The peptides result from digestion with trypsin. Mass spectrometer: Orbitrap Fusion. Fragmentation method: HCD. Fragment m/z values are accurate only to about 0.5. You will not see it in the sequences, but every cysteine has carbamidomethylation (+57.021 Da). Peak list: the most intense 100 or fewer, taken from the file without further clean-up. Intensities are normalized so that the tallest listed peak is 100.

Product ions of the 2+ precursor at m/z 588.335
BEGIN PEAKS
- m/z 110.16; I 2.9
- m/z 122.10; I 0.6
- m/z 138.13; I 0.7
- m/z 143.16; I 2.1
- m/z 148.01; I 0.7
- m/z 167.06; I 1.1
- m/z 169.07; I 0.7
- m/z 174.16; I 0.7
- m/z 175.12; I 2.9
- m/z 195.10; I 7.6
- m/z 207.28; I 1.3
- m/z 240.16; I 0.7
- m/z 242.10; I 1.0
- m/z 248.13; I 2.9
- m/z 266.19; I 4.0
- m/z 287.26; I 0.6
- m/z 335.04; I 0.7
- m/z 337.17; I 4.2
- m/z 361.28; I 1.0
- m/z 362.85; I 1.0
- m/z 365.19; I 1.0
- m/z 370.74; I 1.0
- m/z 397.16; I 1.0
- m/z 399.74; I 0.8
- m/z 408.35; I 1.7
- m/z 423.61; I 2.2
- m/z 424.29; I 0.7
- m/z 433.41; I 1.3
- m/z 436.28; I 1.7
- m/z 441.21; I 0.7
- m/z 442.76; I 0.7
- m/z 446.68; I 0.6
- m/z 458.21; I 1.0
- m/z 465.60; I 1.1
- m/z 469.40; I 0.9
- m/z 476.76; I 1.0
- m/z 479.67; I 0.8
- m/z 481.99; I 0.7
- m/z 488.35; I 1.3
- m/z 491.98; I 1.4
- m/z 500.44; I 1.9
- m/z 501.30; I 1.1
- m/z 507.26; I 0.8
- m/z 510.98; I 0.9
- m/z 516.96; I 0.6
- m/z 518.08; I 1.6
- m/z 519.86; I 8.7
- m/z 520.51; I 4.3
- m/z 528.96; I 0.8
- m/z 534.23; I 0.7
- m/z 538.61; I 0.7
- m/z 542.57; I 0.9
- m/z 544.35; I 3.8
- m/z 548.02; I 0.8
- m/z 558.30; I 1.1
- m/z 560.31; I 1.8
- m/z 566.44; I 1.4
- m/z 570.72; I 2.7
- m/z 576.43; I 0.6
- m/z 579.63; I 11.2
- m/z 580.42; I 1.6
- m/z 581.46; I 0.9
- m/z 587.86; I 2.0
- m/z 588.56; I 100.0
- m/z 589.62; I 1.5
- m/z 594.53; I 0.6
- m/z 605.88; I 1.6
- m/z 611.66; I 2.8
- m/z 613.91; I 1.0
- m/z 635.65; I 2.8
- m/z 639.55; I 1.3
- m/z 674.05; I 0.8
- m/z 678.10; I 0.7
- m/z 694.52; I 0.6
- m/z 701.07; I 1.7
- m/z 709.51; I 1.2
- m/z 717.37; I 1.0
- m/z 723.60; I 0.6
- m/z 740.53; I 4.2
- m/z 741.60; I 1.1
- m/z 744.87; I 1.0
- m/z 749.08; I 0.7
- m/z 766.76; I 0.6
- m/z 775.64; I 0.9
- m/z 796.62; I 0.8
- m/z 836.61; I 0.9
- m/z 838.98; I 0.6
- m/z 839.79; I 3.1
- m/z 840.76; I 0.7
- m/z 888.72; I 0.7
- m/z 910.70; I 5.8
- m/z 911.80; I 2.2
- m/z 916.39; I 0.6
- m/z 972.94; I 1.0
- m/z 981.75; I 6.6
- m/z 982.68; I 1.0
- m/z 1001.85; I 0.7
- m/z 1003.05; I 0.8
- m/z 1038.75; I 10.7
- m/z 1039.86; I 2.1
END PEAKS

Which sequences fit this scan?
HGAAVTTHLLR (99%)

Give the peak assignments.
p-H2O²⁺ = 579.63, y(10) = 1038.75, y(10)²⁺ = 519.86, b(2) = 195.10, y(9) = 981.75, y(8) = 910.70, y(6) = 740.53, b(4) = 337.17, b(3) = 266.19, y(7) = 839.79, y(1) = 175.12, b(3)-H2O = 248.13, y(8)+i = 911.80, y(10)+i = 1039.86, b(5) = 436.28, y(5) = 639.55, y(6)+i = 741.60, a(2) = 167.06, y(9)+i = 982.68, b(8) = 775.64, y(7)+i = 840.76, b(9) = 888.72, y(4) = 538.61

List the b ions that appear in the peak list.
b2, b3, b4, b5, b8 and b9.

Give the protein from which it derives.
UspA domain-containing protein (TK0001_4715, A0A2N9AVN2), residues 205 to 215 (other genes whose proteins hold it: 1).

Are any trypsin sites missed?
None were missed.

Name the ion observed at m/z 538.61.
m/z 538.61, ion y(4), the last 4 residues (HLLR), charge 1+.